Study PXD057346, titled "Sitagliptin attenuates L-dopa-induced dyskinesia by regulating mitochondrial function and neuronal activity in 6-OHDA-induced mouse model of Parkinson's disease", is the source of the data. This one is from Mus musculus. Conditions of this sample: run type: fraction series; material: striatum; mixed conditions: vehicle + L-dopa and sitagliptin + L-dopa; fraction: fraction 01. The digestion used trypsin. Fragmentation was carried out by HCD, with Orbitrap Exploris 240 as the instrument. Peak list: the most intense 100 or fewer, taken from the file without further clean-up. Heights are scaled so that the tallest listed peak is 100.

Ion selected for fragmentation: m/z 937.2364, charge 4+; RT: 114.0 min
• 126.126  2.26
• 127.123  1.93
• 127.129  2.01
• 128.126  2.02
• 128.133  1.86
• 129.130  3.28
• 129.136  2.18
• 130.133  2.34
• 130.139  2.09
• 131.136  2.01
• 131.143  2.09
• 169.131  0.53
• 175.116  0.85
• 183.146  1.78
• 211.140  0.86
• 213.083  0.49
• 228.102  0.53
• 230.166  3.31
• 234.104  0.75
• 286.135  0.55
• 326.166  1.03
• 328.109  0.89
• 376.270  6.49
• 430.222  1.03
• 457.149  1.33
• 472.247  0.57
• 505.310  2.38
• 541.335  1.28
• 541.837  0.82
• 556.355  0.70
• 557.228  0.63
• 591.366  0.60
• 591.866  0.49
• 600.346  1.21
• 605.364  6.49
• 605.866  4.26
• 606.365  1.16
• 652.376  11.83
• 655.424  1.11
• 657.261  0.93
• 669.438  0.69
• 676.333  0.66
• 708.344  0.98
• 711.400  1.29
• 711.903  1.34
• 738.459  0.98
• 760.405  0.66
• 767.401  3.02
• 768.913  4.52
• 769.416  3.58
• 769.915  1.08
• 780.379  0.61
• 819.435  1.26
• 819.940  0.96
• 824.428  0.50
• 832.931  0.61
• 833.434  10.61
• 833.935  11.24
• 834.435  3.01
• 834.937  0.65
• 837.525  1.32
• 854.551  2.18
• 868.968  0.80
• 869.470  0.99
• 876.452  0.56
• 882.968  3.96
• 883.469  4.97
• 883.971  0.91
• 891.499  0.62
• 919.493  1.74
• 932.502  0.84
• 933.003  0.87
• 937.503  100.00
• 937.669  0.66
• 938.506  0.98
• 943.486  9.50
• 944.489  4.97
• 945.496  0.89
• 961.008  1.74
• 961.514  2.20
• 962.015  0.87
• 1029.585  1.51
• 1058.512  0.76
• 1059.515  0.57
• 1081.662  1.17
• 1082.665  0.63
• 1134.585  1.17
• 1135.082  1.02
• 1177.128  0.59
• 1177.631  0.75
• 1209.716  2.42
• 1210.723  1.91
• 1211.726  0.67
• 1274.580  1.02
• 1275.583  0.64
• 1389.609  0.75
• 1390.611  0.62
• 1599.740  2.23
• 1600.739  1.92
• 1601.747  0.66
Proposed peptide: (+229.16)-K(+229.16)VTFFQPDDEVVGILPLDSEDPGLC(+57.02)EVIR
How sure: very high
Monoisotopic mass: 3744.9690 Da | Precursor mass error: -14.0 ppm | Protein: Quinone oxidoreductase-like protein 1 (Cryzl1, Q921W4) | Location: 76-104 | Taxon: Mus musculus | Observed mass: 3744.916 Da | Residues the ladder does not order: K1-F5, P7-D8, P16-L17, S19-E20, P22-L24, C25-I28
Interpreted peaks: 126.13 is tag reporter, 127.12 is tag reporter, 127.13 is tag reporter, 128.13 is tag reporter, 128.13 is tag reporter, 129.13 is tag reporter, 129.14 is tag reporter, 130.13 is tag reporter, 130.14 is tag reporter, 131.14 is tag reporter, 131.14 is tag reporter, 175.12 is y1, 183.15 is internal LP-CO, 211.14 is internal LP, 213.08 is internal PD, 230.17 is tag ion, 326.17 is internal PLD, 328.11 is internal PDD, 457.15 is internal PDDE, 472.25 is y8++, 541.34 is b5++, 541.84 is b5++ isotope, 557.23 is internal PGLC(+57.02)E, 605.36 is b6++, 605.87 is b6++ isotope, 606.37 is b6++ 2nd isotope, 657.26 is internal PLDSED, 676.33 is y5, 711.40 is b8++, 711.90 is b8++ isotope, 760.41 is b9-NH3++, 768.91 is b9++, 769.42 is b9++ isotope, 769.92 is b9++ 2nd isotope, 824.43 is b10-H2O++, 833.43 is b10++, 833.94 is b10++ isotope, 834.44 is b10++ 2nd isotope, 834.94 is b10++ 3rd isotope, 882.97 is b11++, 883.47 is b11++ isotope, 883.97 is b11++ 2nd isotope, 932.50 is b12++, 933.00 is b12++ isotope, 943.49 is y8, 944.49 is y8 isotope, 945.50 is y8 2nd isotope, 961.01 is b13++, 961.51 is b13++ isotope, 962.02 is b13++ 2nd isotope, 1058.51 is y9, 1059.52 is y9 isotope, 1081.66 is b5, 1082.67 is b5 isotope, 1209.72 is b6, 1210.72 is b6 isotope, 1211.73 is b6 2nd isotope, 1274.58 is y11, 1275.58 is y11 isotope, 1389.61 is y12, 1390.61 is y12 isotope, 1599.74 is y14, 1600.74 is y14 isotope, 1601.75 is y14 2nd isotope